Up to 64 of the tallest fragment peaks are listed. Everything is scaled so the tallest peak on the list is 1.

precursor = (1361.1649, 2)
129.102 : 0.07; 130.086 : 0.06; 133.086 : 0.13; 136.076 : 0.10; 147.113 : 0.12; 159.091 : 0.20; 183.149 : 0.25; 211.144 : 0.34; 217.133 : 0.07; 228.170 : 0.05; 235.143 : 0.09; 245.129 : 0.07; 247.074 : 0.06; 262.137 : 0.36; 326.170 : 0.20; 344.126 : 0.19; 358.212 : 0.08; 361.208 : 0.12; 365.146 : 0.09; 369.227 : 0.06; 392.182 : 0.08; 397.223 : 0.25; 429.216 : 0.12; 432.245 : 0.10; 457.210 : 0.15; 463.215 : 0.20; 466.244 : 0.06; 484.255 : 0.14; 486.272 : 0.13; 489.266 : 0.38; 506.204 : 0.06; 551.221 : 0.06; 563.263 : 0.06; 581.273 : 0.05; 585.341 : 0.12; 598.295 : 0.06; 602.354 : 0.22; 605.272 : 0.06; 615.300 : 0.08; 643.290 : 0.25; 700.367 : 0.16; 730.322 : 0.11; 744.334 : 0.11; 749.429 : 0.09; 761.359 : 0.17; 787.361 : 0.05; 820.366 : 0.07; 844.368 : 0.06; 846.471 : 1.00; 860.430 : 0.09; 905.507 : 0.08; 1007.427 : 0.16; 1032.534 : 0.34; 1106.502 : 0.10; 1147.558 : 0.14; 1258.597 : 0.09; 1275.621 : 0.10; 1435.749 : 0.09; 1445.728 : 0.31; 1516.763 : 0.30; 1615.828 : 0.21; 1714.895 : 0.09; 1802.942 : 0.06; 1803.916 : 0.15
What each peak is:
y(1)	147.113
y(2)	262.137
y(3)	361.208
y(4)	432.245
y(5)	489.266
y(6)	602.354
y(8)	846.471
y(10)	1032.534
y(11)	1147.558
y(12)	1275.621
y(14)	1445.728
y(15)	1516.763
y(16)	1615.828
y(17)	1714.895
b(2)	247.074
b(3)	344.126
b(4)	457.210
b(5)	643.290
b(6)	730.322
b(7)	844.368
b(8)	1007.427
b(9)	1106.502
y(1)-H2O	129.102
y(1)-NH3	130.086
b(11)-H2O	1258.597
a(4)	429.216
internal-PL-CO	183.149
internal-PL	211.144
internal-PF-CO	217.133
internal-PF	245.129
internal-DPL	326.170
internal-PFL	358.212
internal-SNY	365.146
internal-PLW	397.223
internal-PLWS	484.255
internal-PFLGA	486.272
internal-WSNY	551.221
internal-PFLGAV	585.341
internal-PLWSN	598.295
internal-PLWSNY	761.359
imm. Y	136.076
imm. W	159.091
Top candidate: MDPLWSNYVVAGIQDGEPFLGAVDK [0.99]
PTMs: none
Elemental formula: C124H185N29O38S
Explained intensity: 79%
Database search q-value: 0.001
Protein: Proteasome subunit beta (LOC118279861, A0A2H1W6J7)
Residues: 149-173
Species: Spodoptera frugiperda
Measured neutral mass: 2720.315 Da
Order taken from the database: M1-D2, G12-I13, G16-E17, P18-F19

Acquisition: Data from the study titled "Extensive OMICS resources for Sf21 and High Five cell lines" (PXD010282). The study covers Spodoptera frugiperda and Trichoplusia ni. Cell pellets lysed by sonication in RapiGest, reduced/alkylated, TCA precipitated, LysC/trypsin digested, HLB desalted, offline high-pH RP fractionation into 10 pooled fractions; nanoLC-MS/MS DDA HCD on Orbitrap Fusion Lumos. Sample details: strain: Sf21; material: cells; extract: tryptic peptides, high pH reversed-phase prefractionated; method: MaxQuant Andromeda peak list, HCD FTMS. The digest was prepared with trypsin. The software merged each recognised isotope cluster into one peak at charge 1.